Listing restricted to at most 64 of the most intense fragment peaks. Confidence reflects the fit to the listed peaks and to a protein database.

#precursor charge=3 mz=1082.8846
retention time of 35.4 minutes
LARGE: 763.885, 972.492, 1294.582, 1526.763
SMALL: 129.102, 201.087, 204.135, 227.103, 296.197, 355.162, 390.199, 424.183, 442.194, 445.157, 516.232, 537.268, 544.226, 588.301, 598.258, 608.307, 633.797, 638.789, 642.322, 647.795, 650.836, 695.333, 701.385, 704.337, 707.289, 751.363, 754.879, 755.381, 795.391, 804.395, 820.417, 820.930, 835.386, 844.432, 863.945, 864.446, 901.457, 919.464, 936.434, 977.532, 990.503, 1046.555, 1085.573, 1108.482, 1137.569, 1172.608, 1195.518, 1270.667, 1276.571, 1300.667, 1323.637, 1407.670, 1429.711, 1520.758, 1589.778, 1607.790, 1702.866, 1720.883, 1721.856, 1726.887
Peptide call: AEEDVYKTGDSVLISIPEQSIAGHVAFGEGK (prob. 99%)
Modifications: none | Elemental formula: C143H224N36O50 | Calculated mass: 3245.6092 Da | Error: +7.0 ppm | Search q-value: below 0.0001 | From protein: Small ribosomal subunit protein eS4 (rps4e, P62428) | Position in protein: 156-186 | Species: Methanococcus maripaludis | Neutral mass: 3245.632 Da | Stretches of unproven order: A1-E2, E3-D4, G9-D10, H24-V25, G28-E29, G30-K31
Peak assignments: y1-H2O = 129.102, b2 = 201.087, y2 = 204.135, int(PE) = 227.103, int(PEQ) = 355.162, y4 = 390.199, int(PEQS) = 442.194, b4 = 445.157, a5 = 516.232, y5 = 537.268, b5 = 544.226, b11 2+ = 598.258, y6 = 608.307, b12-H2O 2+ = 638.789, y13-NH3 2+ = 642.322, b12 2+ = 647.795, y13 2+ = 650.836, b13-H2O 2+ = 695.333, b13 2+ = 704.337, b6 = 707.289, y15-H2O 2+ = 754.879, y15-H2O 2+ M+1 = 755.381, y15 2+ = 763.885, b15-H2O 2+ = 795.391, b15 2+ = 804.395, b7 = 835.386, y8 = 844.432, y17 2+ = 863.945, y17 2+ M+1 = 864.446, y9 = 901.457, b8 = 936.434, y10 = 972.492, y11 = 1085.573, b10 = 1108.482, y12 = 1172.608, b11 = 1195.518, y25 2+ = 1270.667, b12-H2O = 1276.571, b12 = 1294.582, y13 = 1300.667, b13 = 1407.670, y14 = 1429.711, b14 = 1520.758, y15 = 1526.763, b15-H2O = 1589.778, b15 = 1607.790, b16-H2O = 1702.866, y17 = 1726.887

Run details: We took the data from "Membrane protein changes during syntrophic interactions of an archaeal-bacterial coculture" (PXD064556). Species in the dataset: Nitratidesulfovibrio vulgaris str. Hildenborough and Methanococcus maripaludis S2. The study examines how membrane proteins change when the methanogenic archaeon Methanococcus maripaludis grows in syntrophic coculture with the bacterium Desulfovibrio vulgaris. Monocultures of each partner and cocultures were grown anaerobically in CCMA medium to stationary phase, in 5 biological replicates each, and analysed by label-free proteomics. Experimental condition: treatment: monoculture; material: whole cells; medium: CCMA medium, anaerobic, 37 °C; time: stationary phase. Digest: trypsin. Instrument: Orbitrap Exploris 480; fragmentation: HCD.